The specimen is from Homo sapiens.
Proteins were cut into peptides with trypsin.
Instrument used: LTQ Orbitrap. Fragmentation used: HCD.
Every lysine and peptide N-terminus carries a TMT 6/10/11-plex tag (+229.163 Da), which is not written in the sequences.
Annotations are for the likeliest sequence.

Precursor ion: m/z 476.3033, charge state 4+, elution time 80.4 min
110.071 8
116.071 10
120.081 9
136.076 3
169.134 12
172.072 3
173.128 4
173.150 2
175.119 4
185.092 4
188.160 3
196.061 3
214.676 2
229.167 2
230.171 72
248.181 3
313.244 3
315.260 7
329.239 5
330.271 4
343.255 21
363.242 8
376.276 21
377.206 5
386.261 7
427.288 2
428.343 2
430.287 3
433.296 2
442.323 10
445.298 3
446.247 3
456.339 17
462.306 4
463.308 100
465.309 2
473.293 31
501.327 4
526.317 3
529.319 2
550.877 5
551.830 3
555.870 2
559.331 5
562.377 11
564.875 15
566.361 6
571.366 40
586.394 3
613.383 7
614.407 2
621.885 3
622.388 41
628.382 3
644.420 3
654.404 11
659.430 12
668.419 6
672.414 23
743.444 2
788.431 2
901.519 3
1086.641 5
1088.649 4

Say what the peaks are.
376.276 (y1), 463.308 (y2), 562.377 (y3), 659.430 (y4), 566.361 (y6^2), 343.255 (b1), 456.339 (b2), 571.366 (b3), 672.414 (b4), 564.875 (b6^2), 622.388 (b7^2), 445.298 (y2-H2O), 654.404 (b4-H2O), 555.870 (b6-H2O^2), 613.383 (b7-H2O^2), 315.260 (a1), 428.343 (a2), 644.420 (a4), 473.293 (int KD), 230.171 (whole tag)

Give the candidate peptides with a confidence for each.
{"LIDTVKDPVSK": "99%"}

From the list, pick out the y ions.
y1, y2, y3, y4 and y6.

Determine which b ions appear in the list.
b1, b2, b3, b4, b6 and b7.

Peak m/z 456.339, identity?
You are looking at b2 at m/z 456.339, which corresponds to the first 2 residues (LI), charge 1+.

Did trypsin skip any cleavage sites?
1 found, after K6.